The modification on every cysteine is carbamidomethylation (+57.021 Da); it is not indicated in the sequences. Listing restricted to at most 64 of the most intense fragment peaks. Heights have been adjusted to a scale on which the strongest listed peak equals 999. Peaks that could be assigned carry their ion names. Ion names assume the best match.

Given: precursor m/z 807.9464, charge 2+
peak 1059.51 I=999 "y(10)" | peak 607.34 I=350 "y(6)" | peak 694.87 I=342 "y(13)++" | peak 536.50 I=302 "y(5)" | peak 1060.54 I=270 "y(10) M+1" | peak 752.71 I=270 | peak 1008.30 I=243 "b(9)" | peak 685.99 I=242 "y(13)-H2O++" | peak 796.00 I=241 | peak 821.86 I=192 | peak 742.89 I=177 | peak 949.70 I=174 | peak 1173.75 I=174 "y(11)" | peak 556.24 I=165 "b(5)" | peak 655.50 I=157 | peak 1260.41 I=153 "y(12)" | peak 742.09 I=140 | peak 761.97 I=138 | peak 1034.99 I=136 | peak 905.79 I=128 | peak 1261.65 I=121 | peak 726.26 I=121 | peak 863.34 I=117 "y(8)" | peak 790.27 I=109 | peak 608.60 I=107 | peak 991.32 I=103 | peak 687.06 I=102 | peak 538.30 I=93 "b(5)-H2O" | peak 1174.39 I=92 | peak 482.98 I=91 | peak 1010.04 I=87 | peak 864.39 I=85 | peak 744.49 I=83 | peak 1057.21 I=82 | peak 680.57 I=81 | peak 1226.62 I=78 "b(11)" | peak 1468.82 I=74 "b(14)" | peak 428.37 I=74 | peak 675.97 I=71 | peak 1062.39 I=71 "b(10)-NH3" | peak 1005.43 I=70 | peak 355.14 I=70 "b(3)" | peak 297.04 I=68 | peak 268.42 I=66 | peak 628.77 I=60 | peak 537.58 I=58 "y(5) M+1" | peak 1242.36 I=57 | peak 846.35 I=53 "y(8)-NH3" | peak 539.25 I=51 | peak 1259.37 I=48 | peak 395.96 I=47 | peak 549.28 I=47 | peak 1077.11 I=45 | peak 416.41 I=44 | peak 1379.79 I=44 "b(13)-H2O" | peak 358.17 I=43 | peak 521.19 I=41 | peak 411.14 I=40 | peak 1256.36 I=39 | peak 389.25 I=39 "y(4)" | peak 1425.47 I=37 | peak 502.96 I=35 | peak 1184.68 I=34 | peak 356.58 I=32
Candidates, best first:
#1 LLQSNPVLE[Methyl]AFGNAK: 90%
Error: +0.3 ppm | Bond coverage: 9 of 14 | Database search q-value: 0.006 | Precursor neutral mass: 1613.878 Da | Stretches of unproven order: P6-V7, L8-E9, G12-A14

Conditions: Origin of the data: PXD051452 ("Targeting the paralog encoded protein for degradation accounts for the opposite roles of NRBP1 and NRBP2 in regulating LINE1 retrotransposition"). Organism: Homo sapiens. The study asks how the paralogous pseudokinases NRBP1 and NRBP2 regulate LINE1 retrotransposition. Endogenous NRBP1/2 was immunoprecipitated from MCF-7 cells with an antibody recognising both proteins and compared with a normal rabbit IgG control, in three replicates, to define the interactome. Enzyme used for proteolysis: trypsin. Fragment tolerance: 0.5 m/z.